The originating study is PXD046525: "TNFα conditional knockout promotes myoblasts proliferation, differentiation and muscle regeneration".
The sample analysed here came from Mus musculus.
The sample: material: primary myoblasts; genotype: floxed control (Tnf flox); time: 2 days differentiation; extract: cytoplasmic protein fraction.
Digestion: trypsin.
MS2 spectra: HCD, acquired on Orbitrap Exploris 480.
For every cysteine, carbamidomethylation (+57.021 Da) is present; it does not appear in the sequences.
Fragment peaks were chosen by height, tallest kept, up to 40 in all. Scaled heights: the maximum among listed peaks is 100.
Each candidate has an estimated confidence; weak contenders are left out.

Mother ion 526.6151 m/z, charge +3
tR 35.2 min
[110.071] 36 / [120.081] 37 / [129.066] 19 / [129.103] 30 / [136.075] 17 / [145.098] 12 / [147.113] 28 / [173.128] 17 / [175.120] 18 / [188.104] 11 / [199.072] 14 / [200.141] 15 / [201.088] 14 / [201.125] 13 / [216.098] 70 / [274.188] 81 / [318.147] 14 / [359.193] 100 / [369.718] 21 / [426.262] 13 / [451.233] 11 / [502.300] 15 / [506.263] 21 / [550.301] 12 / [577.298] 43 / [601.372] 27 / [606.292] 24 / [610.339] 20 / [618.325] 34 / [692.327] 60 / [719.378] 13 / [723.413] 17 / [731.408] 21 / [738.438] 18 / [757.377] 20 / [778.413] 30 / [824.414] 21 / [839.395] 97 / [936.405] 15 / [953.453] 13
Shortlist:
#1 KYNEALQINDTIR	fairly confident
Mods: none
Error: +1.6 ppm
Explained intensity: 11%
Bond coverage: 5 of 12
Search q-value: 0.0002
Taxon: Mus musculus
Assigned peaks:
immonium Y: 136.075
y1: 175.120
b5: 606.292
y5: 618.325
b6: 719.378
y6: 731.408